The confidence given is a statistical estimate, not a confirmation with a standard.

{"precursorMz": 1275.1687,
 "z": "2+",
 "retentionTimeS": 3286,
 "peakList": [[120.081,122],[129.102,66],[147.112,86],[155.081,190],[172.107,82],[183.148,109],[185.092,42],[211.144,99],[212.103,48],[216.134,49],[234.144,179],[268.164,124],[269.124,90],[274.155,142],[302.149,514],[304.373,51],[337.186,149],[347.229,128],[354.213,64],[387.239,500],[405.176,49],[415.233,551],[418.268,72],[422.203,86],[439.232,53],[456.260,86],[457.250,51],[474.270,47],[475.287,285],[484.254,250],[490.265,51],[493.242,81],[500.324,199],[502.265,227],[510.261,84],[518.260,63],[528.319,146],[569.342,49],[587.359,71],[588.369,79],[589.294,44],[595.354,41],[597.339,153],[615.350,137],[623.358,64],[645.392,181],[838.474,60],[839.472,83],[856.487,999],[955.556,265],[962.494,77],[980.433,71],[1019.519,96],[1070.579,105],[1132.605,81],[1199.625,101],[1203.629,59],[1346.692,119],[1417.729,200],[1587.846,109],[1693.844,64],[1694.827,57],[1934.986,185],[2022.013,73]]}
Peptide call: unidentified

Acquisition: The sample originates from Prorocentrum donghaiense. The sample: material: cells (field phytoplankton); setting: coastal sea, dinoflagellate bloom area; extract: tryptic peptides, high-pH reversed-phase fraction. The peptides come from proteins digested with trypsin. Peptides were fragmented with HCD and the spectra were recorded on Q Exactive HF.